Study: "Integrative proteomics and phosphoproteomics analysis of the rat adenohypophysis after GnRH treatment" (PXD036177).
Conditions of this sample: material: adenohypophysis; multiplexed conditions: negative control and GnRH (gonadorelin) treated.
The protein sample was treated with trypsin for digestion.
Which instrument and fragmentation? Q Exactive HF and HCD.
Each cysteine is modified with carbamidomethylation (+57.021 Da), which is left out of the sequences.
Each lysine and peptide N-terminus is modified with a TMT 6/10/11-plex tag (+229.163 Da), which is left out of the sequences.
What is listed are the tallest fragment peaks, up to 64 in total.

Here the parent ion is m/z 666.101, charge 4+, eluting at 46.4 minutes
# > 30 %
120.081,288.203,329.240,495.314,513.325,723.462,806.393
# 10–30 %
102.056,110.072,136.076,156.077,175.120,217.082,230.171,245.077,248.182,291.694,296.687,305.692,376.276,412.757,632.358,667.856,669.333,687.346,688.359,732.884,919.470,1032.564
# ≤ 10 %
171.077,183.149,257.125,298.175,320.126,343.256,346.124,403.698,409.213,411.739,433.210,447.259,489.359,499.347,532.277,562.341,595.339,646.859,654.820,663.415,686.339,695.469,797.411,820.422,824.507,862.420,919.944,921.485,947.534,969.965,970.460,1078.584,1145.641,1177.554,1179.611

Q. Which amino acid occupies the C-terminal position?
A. Arginine [R].

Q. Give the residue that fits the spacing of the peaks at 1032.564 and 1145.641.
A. For a gap of 113.077, the match is leucine or isoleucine (L/I), with residue mass 113.084.

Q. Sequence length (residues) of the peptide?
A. Peptide length = 21 residues.

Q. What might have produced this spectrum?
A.
* VPSPLTDEEGDFILIHHEDLR (near certain)

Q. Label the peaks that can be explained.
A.
mz,ion
513.325,b3
288.203,y2
495.314,b3-H2O
806.393,y6
329.240,b1
723.462,b5
120.081,Imm-F
919.470,y7
669.333,y5
1032.564,y8
110.072,Imm-H
230.171,intact tag
217.082,int TD
175.120,y1
102.056,Imm-E
732.884,y12++
245.077,int DE
298.175,int SPL
695.469,a5
797.411,y13++
970.460,y16++ 13C
532.277,y4
646.859,y10++
824.507,b6
320.126,int GDF
1145.641,y9
403.698,y6++
1179.611,b9-H2O
969.965,y16++
346.124,int TDE
433.210,int GDFI